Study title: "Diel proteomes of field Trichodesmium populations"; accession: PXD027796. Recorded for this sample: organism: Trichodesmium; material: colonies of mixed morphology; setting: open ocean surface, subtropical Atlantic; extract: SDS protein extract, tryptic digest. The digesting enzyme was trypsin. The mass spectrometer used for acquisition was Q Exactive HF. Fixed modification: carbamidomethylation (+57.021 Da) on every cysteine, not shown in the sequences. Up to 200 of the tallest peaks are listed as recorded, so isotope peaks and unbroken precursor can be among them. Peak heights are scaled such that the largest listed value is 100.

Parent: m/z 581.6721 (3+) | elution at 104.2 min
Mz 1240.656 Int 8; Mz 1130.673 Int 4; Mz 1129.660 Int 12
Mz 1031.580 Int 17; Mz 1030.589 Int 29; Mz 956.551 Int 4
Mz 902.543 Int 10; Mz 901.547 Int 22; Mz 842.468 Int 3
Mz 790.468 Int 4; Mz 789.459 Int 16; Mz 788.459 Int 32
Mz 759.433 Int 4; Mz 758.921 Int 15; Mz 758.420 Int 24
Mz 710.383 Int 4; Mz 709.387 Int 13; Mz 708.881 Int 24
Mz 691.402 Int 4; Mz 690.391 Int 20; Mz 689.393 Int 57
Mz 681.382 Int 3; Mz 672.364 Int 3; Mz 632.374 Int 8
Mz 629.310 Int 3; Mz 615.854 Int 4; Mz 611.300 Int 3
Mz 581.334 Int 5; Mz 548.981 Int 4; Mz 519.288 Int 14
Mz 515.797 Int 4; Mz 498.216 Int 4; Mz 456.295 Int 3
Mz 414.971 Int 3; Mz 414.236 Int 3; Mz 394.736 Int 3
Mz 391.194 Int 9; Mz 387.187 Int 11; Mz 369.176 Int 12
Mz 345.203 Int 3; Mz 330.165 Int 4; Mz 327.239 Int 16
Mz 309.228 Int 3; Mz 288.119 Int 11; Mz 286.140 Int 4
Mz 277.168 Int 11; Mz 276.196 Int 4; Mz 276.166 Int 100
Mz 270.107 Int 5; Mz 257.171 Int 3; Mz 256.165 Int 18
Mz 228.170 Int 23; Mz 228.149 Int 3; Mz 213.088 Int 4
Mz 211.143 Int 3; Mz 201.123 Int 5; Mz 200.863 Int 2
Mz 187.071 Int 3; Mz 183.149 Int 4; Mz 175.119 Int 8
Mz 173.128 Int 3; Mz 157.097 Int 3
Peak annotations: y1 at 175.119; y2 at 276.166; y3 at 391.194; y4 at 519.288; y5 at 632.374; y6 at 689.393; y6 2+ at 345.203; y7 at 788.459; y7 2+ at 394.736; y8 at 901.547; y9 at 1030.589; y9 2+ at 515.797; y10 at 1129.660; y11 2+ at 615.854; y13 2+ at 708.881; y14 2+ at 758.420; b2 at 228.170; b3 at 327.239; b8 at 842.468; y6-NH3 at 672.364; b2-NH3 at 211.143; b3-H2O at 309.228; VG internal at 157.097; TV-CO internal at 173.128; GE internal at 187.071; TV internal at 201.123; GET-H2O internal at 270.107; VGE internal at 286.140; GET internal at 288.119; ETV internal at 330.165; VGET internal at 387.187; KVGE internal at 414.236; y2 isotope at 277.168; y6 isotope at 690.391; y13 2+ isotope at 709.387; y14 2+ isotope at 758.921; y7 isotope at 789.459; y7 2nd isotope at 790.468; y8 isotope at 902.543; y10 isotope at 1130.673
Interpretation: VKVGETVELVGIKDTR
Estimated confidence: 0.99
Runners-up: nothing close
Formula: C76H135N21O25
Calculated monoisotopic mass: 1741.9938 Da
Mass error: +0.4 ppm
Explained intensity: 83%